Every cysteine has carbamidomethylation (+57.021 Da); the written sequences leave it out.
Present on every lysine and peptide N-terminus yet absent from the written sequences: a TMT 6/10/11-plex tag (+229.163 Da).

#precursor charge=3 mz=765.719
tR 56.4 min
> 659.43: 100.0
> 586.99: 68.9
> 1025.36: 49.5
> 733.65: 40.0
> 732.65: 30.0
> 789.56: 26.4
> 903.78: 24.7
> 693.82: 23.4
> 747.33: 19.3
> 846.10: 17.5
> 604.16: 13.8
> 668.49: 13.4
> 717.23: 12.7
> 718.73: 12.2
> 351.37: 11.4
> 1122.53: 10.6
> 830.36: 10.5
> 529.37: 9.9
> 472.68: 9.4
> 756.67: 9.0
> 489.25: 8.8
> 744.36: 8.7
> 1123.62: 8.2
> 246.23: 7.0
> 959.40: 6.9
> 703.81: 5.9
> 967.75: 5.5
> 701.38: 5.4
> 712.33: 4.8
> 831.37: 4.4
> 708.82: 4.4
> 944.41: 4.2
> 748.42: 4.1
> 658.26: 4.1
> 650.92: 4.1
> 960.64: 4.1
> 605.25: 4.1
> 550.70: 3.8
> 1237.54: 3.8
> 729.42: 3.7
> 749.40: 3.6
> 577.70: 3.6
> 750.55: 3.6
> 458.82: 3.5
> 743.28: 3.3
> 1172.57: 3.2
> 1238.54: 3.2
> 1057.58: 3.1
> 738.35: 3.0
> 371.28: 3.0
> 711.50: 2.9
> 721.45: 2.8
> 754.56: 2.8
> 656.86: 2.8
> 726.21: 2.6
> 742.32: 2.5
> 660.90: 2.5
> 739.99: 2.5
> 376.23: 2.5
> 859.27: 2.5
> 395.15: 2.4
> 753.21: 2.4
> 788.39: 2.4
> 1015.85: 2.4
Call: RAEDGSVIDYELIDQDAR as its M+1 isotope (strong)
Modifications: only the fixed ones | Chemical formula: C94[13C]4H157N26[15N]O36 | Calculated mass: 2293.1389 Da | Matched intensity: 68% | Bond coverage: 10 of 17 | From protein: Annexin A2 (ANXA2, P07355) | Position in protein: 179-196 | Precursor neutral mass: 2294.135 Da (M+1 peak) | Stretches of unproven order: R1-D4, G5-V7, Q15-D16, A17-R18
Fragment assignments:
> 659.43: 100.0 "b10-H2O++"
> 586.99: 68.9 "b9++"
> 1025.36: 49.5 "b16++"
> 733.65: 40.0 "n/a"
> 732.65: 30.0 "b11++"
> 789.56: 26.4 "b12++"
> 903.78: 24.7 "b14++"
> 693.82: 23.4 "n/a"
> 747.33: 19.3 "n/a"
> 846.10: 17.5 "b13++ or y15-H2O++"
> 604.16: 13.8 "y5"
> 668.49: 13.4 "b10++"
> 717.23: 12.7 "y6"
> 718.73: 12.2 "n/a"
> 351.37: 11.4 "b4++"
> 1122.53: 10.6 "y9"
> 830.36: 10.5 "y7"
> 529.37: 9.9 "b8++"
> 472.68: 9.4 "b7++"
> 756.67: 9.0 "n/a"
> 489.25: 8.8 "y4"
> 744.36: 8.7 "n/a"
> 1123.62: 8.2 "y9 13C"
> 246.23: 7.0 "y2"
> 959.40: 6.9 "y8"
> 703.81: 5.9 "n/a"
> 967.75: 5.5 "n/a"
> 701.38: 5.4 "b4"
> 712.33: 4.8 "n/a"
> 831.37: 4.4 "y7 13C"
> 708.82: 4.4 "n/a"
> 944.41: 4.2 "b7"
> 748.42: 4.1 "n/a"
> 658.26: 4.1 "n/a"
> 650.92: 4.1 "n/a"
> 960.64: 4.1 "n/a"
> 605.25: 4.1 "y5 13C"
> 550.70: 3.8 "n/a"
> 1237.54: 3.8 "y10"
> 729.42: 3.7 "n/a"
> 749.40: 3.6 "n/a"
> 577.70: 3.6 "n/a"
> 750.55: 3.6 "n/a"
> 458.82: 3.5 "n/a"
> 743.28: 3.3 "n/a"
> 1172.57: 3.2 "b9"
> 1238.54: 3.2 "y10 13C"
> 1057.58: 3.1 "b8"
> 738.35: 3.0 "n/a"
> 371.28: 3.0 "n/a"
> 711.50: 2.9 "n/a"
> 721.45: 2.8 "n/a"
> 754.56: 2.8 "n/a"
> 656.86: 2.8 "n/a"
> 726.21: 2.6 "n/a"
> 742.32: 2.5 "n/a"
> 660.90: 2.5 "n/a"
> 739.99: 2.5 "n/a"
> 376.23: 2.5 "n/a"
> 859.27: 2.5 "n/a"
> 395.15: 2.4 "n/a"
> 753.21: 2.4 "n/a"
> 788.39: 2.4 "n/a"
> 1015.85: 2.4 "n/a"

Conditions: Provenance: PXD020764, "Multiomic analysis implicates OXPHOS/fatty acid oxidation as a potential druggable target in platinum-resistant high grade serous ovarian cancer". The sample originates from Homo sapiens. Paired high grade serous ovarian cancer cell lines taken from three patients before and after acquiring platinum resistance were treated with carboplatin (8 and 24 hours) or vehicle, in biological triplicate, and profiled by multiomics to find pathways linked to resistance. These runs are the acetylome of the cell lines, multiplexed as six TMT-10plex groups, each with a pooled bridge channel. The sample: material: cells; health: high grade serous ovarian cancer; extract: acetyl-lysine peptide enrichment (acetylome); multiplexed conditions: cell line pairs (platinum-sensitive and resistant), carboplatin 8 h, 24 h or vehicle, plus bridge channel. The enzyme used for digestion was trypsin. The instrument was Orbitrap Fusion, and the fragmentation method was CID. Fragment masses are of low resolution, good to about 0.5 m/z.